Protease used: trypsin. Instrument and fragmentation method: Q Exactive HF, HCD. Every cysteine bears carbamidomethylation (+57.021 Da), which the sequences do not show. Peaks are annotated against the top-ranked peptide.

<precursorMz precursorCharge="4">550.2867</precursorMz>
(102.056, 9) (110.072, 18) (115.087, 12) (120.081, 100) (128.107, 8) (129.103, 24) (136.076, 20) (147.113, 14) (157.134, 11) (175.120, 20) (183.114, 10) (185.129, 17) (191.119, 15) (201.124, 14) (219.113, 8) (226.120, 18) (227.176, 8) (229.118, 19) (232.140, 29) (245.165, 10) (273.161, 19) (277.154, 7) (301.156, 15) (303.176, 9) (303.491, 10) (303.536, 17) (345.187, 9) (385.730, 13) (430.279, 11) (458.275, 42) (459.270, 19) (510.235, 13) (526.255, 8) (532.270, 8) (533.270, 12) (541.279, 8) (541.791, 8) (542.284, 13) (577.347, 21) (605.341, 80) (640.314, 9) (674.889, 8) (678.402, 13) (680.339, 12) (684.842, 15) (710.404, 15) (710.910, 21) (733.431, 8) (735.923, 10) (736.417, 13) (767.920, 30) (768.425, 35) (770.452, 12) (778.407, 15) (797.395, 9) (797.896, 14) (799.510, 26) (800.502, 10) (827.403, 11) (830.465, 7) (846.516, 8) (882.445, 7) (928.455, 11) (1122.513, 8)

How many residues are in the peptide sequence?
Its length is 19 residues.

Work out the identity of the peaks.
y1+ 175.120, y2+ 232.140, y4+ 510.235, y6+ 680.339, y7+ 827.403, y8+ 928.455, y9++ 533.270, y10+ 1122.513, y12++ 684.842, y14++ 797.395, b3+ 345.187, b4+ 458.275, b5+ 605.341, b5++ 303.176, b7+ 830.465, a4+ 430.279, a5+ 577.347, internal-FA-CO 191.119, internal-FA 219.113, internal-PQ 226.120, imm(H) 110.072, imm(F) 120.081, imm(Y) 136.076, y14++ isotope 797.896

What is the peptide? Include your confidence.
RSTIFPQFVGHTFAVYDGR [confident, 99%]

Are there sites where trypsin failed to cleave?
1 missed, following R1.